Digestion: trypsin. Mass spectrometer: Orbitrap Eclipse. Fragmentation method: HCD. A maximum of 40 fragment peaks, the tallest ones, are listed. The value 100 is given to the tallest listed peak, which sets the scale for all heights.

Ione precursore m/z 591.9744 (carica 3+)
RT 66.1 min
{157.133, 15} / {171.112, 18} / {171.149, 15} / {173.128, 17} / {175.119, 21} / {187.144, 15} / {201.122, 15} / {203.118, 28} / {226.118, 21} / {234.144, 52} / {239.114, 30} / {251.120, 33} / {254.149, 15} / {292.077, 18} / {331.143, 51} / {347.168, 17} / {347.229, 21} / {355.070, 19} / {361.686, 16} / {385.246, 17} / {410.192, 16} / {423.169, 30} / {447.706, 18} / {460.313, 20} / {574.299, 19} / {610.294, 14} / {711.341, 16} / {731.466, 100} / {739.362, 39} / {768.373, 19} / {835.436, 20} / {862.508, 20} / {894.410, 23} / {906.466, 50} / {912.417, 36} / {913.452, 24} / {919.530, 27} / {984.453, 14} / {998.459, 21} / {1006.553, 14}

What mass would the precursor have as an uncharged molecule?
The value is 1772.901 Da, the product of (m/z − 1.00728) and 3.

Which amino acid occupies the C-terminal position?
K, that is, lysine.

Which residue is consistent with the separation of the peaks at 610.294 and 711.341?
For a gap of 101.047, the match is threonine (T), with residue mass 101.048.

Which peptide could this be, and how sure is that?
- THSLGGGTGSGMGTLLISK [confident, 99%]

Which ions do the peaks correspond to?
234.144 -> y2 +SK | 347.229 -> y3 +I | 460.313 -> y4 +L | 731.466 -> y7 +GTL | 862.508 -> y8 +M | 919.530 -> y9 +G | 1006.553 -> y10 +S | 239.114 -> b2 +TH | 610.294 -> b7 | 711.341 -> b8 +T | 912.417 -> b11 +GSG | 574.299 -> y12-NH3++ | 347.168 -> b8-H2O++ | 894.410 -> b11-H2O | 447.706 -> b11-H2O++ | 171.112 -> internal LG | 173.128 -> internal SL-CO | 201.122 -> internal SL | 385.246 -> internal GTLL

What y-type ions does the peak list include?
y2, y3, y4, y7, y8, y9 and y10.

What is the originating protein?
Tubulin beta-5 chain (TUBB5, P69893), residues 136 to 154; it is shared, with other genes numbering 14.